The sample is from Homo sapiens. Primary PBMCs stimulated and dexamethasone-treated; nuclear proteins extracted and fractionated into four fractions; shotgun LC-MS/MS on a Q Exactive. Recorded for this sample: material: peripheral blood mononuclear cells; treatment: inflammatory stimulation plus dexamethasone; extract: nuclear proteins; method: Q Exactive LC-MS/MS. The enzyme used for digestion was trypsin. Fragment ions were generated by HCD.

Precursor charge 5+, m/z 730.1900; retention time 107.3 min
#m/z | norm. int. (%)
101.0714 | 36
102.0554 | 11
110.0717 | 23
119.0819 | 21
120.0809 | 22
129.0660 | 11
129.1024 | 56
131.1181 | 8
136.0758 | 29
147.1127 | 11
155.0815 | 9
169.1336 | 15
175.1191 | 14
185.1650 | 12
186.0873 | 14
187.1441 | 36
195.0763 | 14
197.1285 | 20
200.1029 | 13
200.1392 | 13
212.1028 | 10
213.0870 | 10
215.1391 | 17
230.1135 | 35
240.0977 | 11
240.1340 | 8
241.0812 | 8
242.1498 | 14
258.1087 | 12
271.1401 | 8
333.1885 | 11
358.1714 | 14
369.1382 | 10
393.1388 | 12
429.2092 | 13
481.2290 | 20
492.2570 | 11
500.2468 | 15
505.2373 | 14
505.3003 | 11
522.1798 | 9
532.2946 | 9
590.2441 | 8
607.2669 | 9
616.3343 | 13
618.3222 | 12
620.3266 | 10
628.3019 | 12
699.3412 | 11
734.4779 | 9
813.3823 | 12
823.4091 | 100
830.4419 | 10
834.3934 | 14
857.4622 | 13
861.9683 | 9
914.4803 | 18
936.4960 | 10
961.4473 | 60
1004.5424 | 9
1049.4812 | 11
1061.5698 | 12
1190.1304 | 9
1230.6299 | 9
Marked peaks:
147.1127  y1
505.3003  y4
620.3266  y5
961.4473  y8
481.2290  y8^2
1230.6299  y11
1004.5424  y18^2
230.1135  b2
358.1714  b3
429.2092  b4
500.2468  b5
628.3019  b6
699.3412  b7
813.3823  b8
129.1024  y1-H2O
212.1028  b2-H2O
213.0870  b2-NH3
271.1401  int(QAA)
101.0714  Q immonium
102.0554  E immonium
110.0717  H immonium
Peptide call: TQQAAQANITLQEQIEAIHKAKGLVPEDDTKEK via the M+1 peak, probability 90%
Modifications: none
Neutral mass: 3645.914 Da (M+1 peak)
Stretches of unproven order: T1-Q2, I9-I15, E16-K22, G23-V25, P26-D28, T30-E32